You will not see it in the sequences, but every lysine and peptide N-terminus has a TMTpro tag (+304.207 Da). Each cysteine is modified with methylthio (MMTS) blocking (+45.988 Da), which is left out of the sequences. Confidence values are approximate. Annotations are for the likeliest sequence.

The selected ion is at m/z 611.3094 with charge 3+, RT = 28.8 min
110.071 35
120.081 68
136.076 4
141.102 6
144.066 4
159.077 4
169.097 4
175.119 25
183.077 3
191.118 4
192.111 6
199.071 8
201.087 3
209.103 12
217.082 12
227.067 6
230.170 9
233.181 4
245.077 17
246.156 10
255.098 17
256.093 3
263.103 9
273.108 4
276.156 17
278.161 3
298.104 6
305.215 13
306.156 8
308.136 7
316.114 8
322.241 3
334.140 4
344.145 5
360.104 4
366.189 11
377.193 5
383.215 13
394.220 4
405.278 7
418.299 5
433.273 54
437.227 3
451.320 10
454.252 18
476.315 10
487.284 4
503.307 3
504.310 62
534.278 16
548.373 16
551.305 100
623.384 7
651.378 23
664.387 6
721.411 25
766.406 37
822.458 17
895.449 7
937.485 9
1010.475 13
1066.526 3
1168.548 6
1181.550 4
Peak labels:
- y5, 551.305
- Imm-F, 120.081
- b2, 504.310
- b1, 433.273
- b4, 766.406
- Imm-H, 110.071
- y1, 175.119
- y7, 721.411
- b3, 651.378
- y4, 454.252
- y8, 822.458
- y5(2+), 276.156
- internal DE, 245.077
- y5-NH3, 534.278
- y3, 383.215
- b6, 1010.475
- tag ion, 305.215
- internal DT, 217.082
- internal AH, 209.103
- y3-NH3, 366.189
- y2, 246.156
- a2, 476.315
- internal FD, 263.103
- y9, 937.485
- internal DT-H2O, 199.071
- internal PAH, 306.156
- a3, 623.384
- b5, 895.449
- a1, 405.278
- b8, 1168.548
- internal PA-CO, 141.102
- y6, 664.387
- y3(2+), 192.111
- internal DE-H2O, 227.067
- internal PAHA, 377.193
- internal AFD, 334.140
- internal DED, 360.104
- internal TG, 159.077
- y11, 1181.550
- internal PA, 169.097
- b2-NH3, 487.284
- y4-NH3, 437.227
- y10, 1066.526
Call: QAFDEDTGLPAHAR
Match probability: 99%
Modifications: only the fixed ones
Intensity explained: 85%
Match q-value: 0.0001
Protein's organism: Homo sapiens
Precursor neutral mass: 1830.906 Da
Termini: one end was not made by the enzyme
Order taken from the database: none

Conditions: Biological source: Homo sapiens. Experimental condition: strain: LNCaP; material: nuclear lysate. For digestion, trypsin was used. Instrument: Orbitrap Exploris 480, HCD.